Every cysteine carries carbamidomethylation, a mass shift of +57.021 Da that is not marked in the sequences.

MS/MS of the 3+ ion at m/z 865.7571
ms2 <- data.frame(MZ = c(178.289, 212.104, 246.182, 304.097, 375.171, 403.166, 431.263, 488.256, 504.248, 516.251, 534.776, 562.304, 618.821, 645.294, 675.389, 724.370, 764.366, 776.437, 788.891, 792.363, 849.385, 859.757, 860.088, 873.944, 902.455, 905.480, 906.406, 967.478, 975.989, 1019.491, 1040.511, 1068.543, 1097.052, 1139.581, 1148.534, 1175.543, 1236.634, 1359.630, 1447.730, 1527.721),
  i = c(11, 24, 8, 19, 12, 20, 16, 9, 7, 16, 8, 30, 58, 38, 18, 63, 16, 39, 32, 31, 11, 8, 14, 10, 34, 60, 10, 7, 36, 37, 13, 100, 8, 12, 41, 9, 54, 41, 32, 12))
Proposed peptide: GMDVLEFGGIEPNPAYETLMNAVK
Reliability: confident
Lower-ranked matches: none found
Modified residues: none; Matched intensity: 97%; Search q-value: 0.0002; Source protein: NADPH-dependent aldehyde reductase YqhD (yqhD, Q46856); Protein's organism: Escherichia coli; Precursor neutral mass: 2594.249 Da
Annotated peaks:
1068.543 y9
724.370 y13²⁺
905.480 y8
618.821 y11²⁺
1236.634 y11
1359.630 b13
1148.534 b11
776.437 y7
645.294 b6
1019.491 b10
975.989 y18²⁺
902.455 y17²⁺
788.891 y14²⁺
1447.730 y13
792.363 b7
562.304 y5
212.104 PN internal
403.166 b4
304.097 b3
675.389 y6
764.366 a7
431.263 y4
516.251 b5
860.088 precursor-NH3³⁺
1040.511 y19²⁺
1527.721 b15
375.171 a4
1139.581 y10
849.385 b8
873.944 y16²⁺
906.406 b9
488.256 a5
534.776 y9²⁺
859.757 precursor-H2O³⁺
1097.052 y20²⁺
246.182 y2
967.478 y18-NH3²⁺

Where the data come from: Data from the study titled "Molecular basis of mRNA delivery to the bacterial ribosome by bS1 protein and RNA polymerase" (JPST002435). Source organism: Escherichia coli. The sample: fraction: peptide SEC fraction 7. The digesting enzyme was trypsin. Instrument: Orbitrap Fusion Lumos, HCD.